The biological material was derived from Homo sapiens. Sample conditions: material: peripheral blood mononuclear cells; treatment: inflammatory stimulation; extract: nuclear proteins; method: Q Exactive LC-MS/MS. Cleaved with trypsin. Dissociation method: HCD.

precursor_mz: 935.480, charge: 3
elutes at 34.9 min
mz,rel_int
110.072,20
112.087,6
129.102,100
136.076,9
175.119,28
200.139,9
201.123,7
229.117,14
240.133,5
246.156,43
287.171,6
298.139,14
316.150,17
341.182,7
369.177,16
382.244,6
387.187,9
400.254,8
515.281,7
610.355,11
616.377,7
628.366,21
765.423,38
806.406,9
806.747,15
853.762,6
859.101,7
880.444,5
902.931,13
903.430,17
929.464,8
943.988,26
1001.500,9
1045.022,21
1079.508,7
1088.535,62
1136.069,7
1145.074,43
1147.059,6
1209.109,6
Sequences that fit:
* LDSAKLSSDQNDKAASAAREELKEAR with an M+1 precursor - 90%
Modified residues: none; Elemental formula: C114H195N37O45; Theoretical neutral mass: 2802.4108 Da; Cleavages seen: 12 of 25; Protein: Lamin-B2 (LMNB2, Q03252); Protein positions: 286-311; Taxon: Homo sapiens; Residues whose order the peaks leave open: L1-D2, Q10-D12, K13-E21, L22-E24
Fragment annotation: 112.09 [imm R-17] | 175.12 [y1] | 200.14 [int(AK)] | 201.12 [a2] | 229.12 [b2] | 246.16 [y2] | 287.17 [int(SAK)] | 298.14 [b3-18] | 316.15 [b3] | 369.18 [b4-18] | 387.19 [b4] | 400.25 [int(SAKL)] | 515.28 [b5] | 610.36 [b6-18] | 616.38 [y5] | 628.37 [b6] | 765.42 [y14^2] | 859.10 [y24^3] | 929.46 [prec-17^3] | 943.99 [y17^2] | 1001.50 [y18^2] | 1045.02 [y19^2] | 1088.54 [y20^2] | 1136.07 [y21-18^2] | 1145.07 [y21^2]